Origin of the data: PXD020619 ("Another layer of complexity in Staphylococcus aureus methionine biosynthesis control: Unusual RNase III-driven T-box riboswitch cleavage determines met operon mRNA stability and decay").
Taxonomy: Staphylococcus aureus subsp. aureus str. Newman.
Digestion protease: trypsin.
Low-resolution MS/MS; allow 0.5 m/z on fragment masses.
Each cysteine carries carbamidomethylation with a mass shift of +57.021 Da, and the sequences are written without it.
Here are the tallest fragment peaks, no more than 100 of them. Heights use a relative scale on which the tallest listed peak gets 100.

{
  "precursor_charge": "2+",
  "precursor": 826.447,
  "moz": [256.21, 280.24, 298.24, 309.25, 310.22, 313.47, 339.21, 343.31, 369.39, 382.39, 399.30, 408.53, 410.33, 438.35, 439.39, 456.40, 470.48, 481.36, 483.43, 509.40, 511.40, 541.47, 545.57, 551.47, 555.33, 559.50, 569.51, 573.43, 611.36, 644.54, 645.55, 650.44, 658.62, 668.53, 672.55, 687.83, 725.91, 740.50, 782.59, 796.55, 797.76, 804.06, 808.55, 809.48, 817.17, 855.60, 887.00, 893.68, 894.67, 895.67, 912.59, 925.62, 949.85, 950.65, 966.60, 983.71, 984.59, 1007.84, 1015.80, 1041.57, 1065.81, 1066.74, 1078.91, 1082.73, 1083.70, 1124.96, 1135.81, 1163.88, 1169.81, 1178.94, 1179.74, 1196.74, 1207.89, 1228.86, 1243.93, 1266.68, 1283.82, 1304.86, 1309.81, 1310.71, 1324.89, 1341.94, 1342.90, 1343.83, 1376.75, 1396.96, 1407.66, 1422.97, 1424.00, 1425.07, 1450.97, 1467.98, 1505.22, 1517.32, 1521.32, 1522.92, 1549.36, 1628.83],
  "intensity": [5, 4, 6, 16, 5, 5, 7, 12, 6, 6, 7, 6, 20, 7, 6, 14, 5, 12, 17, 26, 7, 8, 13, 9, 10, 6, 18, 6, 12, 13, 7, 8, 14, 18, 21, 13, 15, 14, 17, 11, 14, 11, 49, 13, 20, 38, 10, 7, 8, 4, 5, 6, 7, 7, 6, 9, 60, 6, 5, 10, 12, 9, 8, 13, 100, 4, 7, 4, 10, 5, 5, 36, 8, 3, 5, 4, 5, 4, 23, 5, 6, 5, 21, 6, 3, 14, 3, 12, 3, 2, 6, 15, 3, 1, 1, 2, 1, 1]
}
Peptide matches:
  TQILIVEDEQNLAR[Label:13C(6)15N(4)] - 99%
Intensity explained: 46% | Source protein: Response regulator ArlR (arlR, P0C000) | Location: 2-15 | Order not fixed by the main ion series: T1-Q2
Matched peaks: y2 at 256.21, b3 at 343.31, y3 at 369.39, b4-H2O at 438.35, b4 at 456.40, y4 at 483.43, a5 at 541.47, b5-H2O at 551.47, b5 at 569.51, y5 at 611.36, b6-H2O at 650.44, b6 at 668.53, y6 at 740.50, y7 at 855.60, b8-H2O at 894.67, b8 at 912.59, y8-H2O at 966.60, y8 at 984.59, b9 at 1041.57, y9 at 1083.70, b10 at 1169.81, y10-NH3 at 1179.74, y10 at 1196.74, b11-NH3 at 1266.68, b11 at 1283.82, y11 at 1309.81, y11+i at 1310.71, b12 at 1396.96, y12 at 1422.97, y12+i at 1424.00, b13-NH3 at 1450.97, b13 at 1467.98